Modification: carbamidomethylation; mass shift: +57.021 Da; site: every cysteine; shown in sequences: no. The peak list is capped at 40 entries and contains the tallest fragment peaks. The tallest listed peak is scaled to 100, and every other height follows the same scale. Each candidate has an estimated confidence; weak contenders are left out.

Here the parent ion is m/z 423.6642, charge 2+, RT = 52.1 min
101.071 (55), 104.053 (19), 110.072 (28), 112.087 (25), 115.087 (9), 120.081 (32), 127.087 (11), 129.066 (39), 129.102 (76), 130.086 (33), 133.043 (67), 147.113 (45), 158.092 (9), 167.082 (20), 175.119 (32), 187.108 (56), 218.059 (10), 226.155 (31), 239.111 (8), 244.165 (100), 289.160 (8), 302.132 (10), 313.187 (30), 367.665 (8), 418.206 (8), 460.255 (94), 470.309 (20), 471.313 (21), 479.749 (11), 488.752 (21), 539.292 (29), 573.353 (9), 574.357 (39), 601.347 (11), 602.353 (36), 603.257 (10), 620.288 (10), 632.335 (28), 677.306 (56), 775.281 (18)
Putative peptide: AGCFS(ph)PK
Estimated probability: 0.99
PTMs: phosphorylation on S5 | Molecular formula: C33H52N9O13PS | Calculated monoisotopic mass: 845.3143 Da | Mass error: -0.5 ppm | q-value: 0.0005 | From protein: Rho GTPase-activating protein 11A (ARHGAP11A, Q6P4F7) | Protein positions: 418-424 | Protein's organism: Homo sapiens | Neutral mass: 845.314 Da
Peak assignments: 101.071 = a2+, 120.081 = immonium F, 129.066 = b2+, 129.102 = y1-H2O+, 130.086 = y1-NH3+, 133.043 = immonium C(cam), 147.113 = y1+, 218.059 = internal GC, 226.155 = y2-H2O+, 244.165 = y2+, 313.187 = y3-H3PO4+, 460.255 = y4-H3PO4+, 620.288 = y5-H3PO4+, 677.306 = y6-H3PO4+, 775.281 = y6+

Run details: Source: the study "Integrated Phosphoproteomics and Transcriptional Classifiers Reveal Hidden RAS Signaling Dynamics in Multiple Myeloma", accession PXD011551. The sample was obtained from Homo sapiens. The proteins had been digested by trypsin. Run on Q Exactive Plus, fragmented with HCD.